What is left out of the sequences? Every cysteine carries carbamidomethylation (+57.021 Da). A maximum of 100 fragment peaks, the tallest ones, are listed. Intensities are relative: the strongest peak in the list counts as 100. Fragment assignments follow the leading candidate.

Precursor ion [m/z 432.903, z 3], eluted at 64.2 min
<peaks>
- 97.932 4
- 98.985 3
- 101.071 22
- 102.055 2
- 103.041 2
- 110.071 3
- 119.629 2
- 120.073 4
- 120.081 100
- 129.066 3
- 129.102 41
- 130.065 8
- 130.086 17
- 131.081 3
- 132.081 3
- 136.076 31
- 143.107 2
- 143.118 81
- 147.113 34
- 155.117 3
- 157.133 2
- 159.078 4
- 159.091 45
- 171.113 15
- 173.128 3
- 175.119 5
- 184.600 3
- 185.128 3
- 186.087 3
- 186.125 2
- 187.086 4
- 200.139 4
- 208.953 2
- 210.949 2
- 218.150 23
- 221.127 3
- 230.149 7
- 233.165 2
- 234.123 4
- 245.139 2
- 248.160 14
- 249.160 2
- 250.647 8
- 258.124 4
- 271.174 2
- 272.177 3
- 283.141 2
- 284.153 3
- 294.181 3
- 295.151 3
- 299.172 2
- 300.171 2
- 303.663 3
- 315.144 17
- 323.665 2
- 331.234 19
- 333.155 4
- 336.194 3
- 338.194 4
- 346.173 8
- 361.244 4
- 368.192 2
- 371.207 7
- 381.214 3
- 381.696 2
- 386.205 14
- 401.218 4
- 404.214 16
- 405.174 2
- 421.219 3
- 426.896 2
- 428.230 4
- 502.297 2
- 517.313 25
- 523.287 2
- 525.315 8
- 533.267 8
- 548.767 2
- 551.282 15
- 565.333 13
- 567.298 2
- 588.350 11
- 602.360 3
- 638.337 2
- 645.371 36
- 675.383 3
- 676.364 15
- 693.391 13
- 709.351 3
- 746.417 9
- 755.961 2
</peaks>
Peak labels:
147.113 → y1 +K
218.150 → y2 +A
331.234 → y3 +L
517.313 → y4 +W
588.350 → y5 +A
645.371 → y6 +G
746.417 → y7 +T
230.149 → b2 +KT
404.214 → b4 +SS
551.282 → b5 +F
709.351 → b7 +TG
129.102 → y1-H2O
130.086 → y1-NH3
200.139 → y2-H2O
250.647 → y4-NH3(2+)
299.172 → b3-H2O
386.205 → b4-H2O
533.267 → b5-H2O
346.173 → b7-H2O(2+)
381.696 → b8-H2O(2+)
523.287 → a5
426.896 → precursor-H2O(3+)
101.071 → internal GA-CO
129.066 → internal GA
131.081 → internal TG-CO
157.133 → internal LA-CO
159.078 → internal TG
185.128 → internal LA
258.124 → internal AW
272.177 → internal WL-CO
300.171 → internal WL
315.144 → internal GAW
371.207 → internal AWL
428.230 → internal GAWL
120.081 → imm F
Proposed peptide: KTSSFTGAWLAK
Confidence: 99%
Alternatives: -
Chemical formula: C60H93N15O17
Theoretical neutral mass: 1295.6874 Da
Matched intensity: 56%
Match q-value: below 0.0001
Precursor neutral mass: 1295.687 Da
Stretches of unproven order: K1-T2

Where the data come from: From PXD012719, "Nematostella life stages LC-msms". The sample originates from Nematostella vectensis. The proteins were cleaved with trypsin. Instrument used: Q Exactive. Fragmentation used: HCD.